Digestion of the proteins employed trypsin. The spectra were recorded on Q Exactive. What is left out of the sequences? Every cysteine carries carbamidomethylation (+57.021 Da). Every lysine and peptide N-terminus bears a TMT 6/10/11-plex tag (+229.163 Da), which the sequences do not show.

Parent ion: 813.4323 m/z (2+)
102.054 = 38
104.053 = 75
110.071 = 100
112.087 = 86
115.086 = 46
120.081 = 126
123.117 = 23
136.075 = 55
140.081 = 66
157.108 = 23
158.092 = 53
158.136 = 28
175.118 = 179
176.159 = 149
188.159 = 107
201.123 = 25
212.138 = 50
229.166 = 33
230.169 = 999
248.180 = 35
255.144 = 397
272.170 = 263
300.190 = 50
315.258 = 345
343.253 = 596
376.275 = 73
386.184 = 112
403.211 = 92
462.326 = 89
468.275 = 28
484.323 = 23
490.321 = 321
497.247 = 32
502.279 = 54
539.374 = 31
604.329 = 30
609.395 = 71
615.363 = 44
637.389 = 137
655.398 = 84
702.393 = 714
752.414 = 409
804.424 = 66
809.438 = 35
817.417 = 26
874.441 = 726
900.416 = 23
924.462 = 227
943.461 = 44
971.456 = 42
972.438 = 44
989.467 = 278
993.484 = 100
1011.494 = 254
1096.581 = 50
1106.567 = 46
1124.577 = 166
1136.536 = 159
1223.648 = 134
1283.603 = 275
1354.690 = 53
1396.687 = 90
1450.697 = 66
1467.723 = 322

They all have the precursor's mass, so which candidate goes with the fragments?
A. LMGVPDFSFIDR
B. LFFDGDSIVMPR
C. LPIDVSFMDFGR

Selected: B, LFFDGDSIVMPR. How many b and y ions match? 4 for A, 21 for B and 3 for C.

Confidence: firm
Annotated peaks: 175.118 [y1] | 272.170 [y2] | 403.211 [y3] | 502.279 [y4] | 615.363 [y5] | 702.393 [y6] | 817.417 [y7] | 874.441 [y8] | 989.467 [y9] | 1136.536 [y10] | 1283.603 [y11] | 343.253 [b1] | 490.321 [b2] | 637.389 [b3] | 752.414 [b4] | 809.438 [b5] | 924.462 [b6] | 1011.494 [b7] | 1124.577 [b8] | 1223.648 [b9] | 1354.690 [b10] | 157.108 [y1-H2O] | 158.092 [y1-NH3] | 255.144 [y2-NH3] | 386.184 [y3-NH3] | 971.456 [y9-H2O] | 972.438 [y9-NH3] | 993.484 [b7-H2O] | 1106.567 [b8-H2O] | 315.258 [a1] | 462.326 [a2] | 609.395 [a3] | 1096.581 [a8] | 804.424 [precursor-H2O(2+)] | 201.123 [SI internal] | 300.190 [SIV internal] | 104.053 [immonium M] | 112.087 [immonium R-NH3] | 120.081 [immonium F] | 230.169 [cleaved tag]